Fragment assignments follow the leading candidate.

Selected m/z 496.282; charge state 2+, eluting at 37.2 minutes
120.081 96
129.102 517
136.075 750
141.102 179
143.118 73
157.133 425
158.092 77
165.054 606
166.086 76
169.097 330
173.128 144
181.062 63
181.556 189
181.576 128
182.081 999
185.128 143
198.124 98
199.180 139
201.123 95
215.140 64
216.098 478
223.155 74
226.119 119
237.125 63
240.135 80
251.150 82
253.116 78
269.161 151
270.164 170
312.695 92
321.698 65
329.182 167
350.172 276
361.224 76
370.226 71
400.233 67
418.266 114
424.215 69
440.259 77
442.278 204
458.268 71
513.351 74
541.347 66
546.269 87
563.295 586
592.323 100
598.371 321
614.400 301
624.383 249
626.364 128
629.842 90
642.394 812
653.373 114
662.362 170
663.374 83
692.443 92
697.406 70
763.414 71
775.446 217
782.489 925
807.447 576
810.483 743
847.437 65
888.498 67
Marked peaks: 182.081 y1 +Y; 253.116 y2 +A; 350.172 y3 +P; 185.128 b2 +AI; 442.278 b4 +TR; 541.347 b5 +V; 642.394 b6 +T; 321.698 b6^2+; 370.226 b7^2+ +P; 810.483 b8 +A; 624.383 b6-H2O; 312.695 b6-H2O^2+; 361.224 b7-H2O^2+; 157.133 a2; 513.351 a5; 614.400 a6; 782.489 a8; 141.102 int PA-CO; 169.097 int PA; 173.128 int VT-CO; 201.123 int VT; 215.140 int IT; 136.075 imm Y
Suggested sequence: AITRVTPAY [firm, 99%]
PTMs: none | Formula: C45H74N12O13 | Share of listed intensity explained: 52% | Backbone bonds with an ion: 6 of 8 | From protein: Autophagy-related protein 13 (ATG13, O75143) | Protein positions: 130-138 | Species: Homo sapiens

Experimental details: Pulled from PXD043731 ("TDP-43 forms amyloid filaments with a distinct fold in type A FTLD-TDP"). Species of origin: Homo sapiens. The proteins had been digested by chymotrypsin. Fragment spectra were generated by HCD and measured on Orbitrap Eclipse.